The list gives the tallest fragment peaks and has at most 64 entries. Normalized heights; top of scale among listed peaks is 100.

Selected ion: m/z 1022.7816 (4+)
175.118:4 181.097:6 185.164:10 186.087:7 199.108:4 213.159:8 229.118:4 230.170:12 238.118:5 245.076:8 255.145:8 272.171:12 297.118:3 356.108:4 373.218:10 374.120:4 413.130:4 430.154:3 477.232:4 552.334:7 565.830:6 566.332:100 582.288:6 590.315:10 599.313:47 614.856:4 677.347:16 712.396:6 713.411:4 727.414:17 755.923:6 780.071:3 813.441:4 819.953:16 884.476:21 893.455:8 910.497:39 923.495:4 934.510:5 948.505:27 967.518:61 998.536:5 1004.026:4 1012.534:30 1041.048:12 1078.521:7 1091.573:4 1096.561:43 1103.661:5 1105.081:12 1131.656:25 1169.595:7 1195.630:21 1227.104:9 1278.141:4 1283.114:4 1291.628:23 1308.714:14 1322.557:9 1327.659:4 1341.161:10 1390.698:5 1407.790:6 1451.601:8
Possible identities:
  [TMT6plex]-SC[Carbamidomethyl]LSPK[TMT6plex]PPQGQEQQGQEDEVVLVEGPTLPETPR (near certain)
Modifications: a TMT 6/10/11-plex tag on the N-terminus, carbamidomethylation on C2 and a TMT 6/10/11-plex tag on K6
Formula: C170[13C]8H289N45[15N]2O60S
Theoretical neutral mass: 4087.0938 Da
Mass error: +0.9 ppm
Matched intensity: 89%
Bond coverage: 28 of 32
From protein: NFATC2-interacting protein (NFATC2IP, Q8NCF5)
Location: 231-263
Species: Homo sapiens
Assignments:
  566.332 b6++
  967.518 y9
  599.313 y5
  1096.561 y10
  910.497 y8
  1012.534 b14++
  948.505 b13++
  1131.656 b6
  1291.628 b19++
  1195.630 y11
  884.476 b12++
  727.414 b9++
  677.347 b4
  819.953 b11++
  1308.714 y12
  230.170 intact tag
  1105.081 b16++
  1041.048 b15++
  272.171 y2
  590.315 b3
  373.218 y3
  1341.161 b20++
  185.164 internal VL-CO
  1227.104 b18++
  245.076 internal ED
  213.159 internal VL
  255.145 y2-NH3
  1169.595 b17++
  186.087 internal QG
  181.097 internal PT-H2O
  1407.790 y13
  712.396 y6
  755.923 b10++
  582.288 y5-NH3
  1103.661 a6
  1390.698 b21++
  1283.114 b19-NH3++
  477.232 b2
  356.108 internal EDE-H2O
  175.118 y1
  229.118 internal EV
  199.108 internal PT
  374.120 internal EDE
  1004.026 b14-NH3++
  813.441 y7
  614.856 b7++
  430.154 internal GQED

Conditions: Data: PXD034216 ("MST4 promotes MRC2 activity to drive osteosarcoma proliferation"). The specimen is from Homo sapiens. Experimental condition: strain: SaOS-2; material: osteosarcoma cells; tmt mix: MST4 overexpression and empty vector control, three replicates each. The protease used was trypsin. Peptides were fragmented with HCD and the spectra were recorded on Orbitrap Fusion.